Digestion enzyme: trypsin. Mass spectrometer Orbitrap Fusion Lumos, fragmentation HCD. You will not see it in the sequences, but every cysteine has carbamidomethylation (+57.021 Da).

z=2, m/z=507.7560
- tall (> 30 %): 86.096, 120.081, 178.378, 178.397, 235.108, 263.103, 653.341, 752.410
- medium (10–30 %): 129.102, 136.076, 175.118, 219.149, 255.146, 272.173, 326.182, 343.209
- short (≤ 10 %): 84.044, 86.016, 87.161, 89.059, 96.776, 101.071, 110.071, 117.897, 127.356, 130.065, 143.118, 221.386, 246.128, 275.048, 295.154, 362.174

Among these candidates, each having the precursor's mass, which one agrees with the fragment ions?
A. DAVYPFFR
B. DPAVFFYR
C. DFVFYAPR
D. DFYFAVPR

Answer C: DFVFYAPR.

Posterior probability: 0.98
Matched peaks:
  120.081 Imm-F
  136.076 Imm-Y
  175.118 y1
  235.108 a2
  255.146 y2-NH3
  263.103 b2
  272.173 y2
  326.182 y3-NH3
  343.209 y3
  362.174 b3
  653.341 y5
  752.410 y6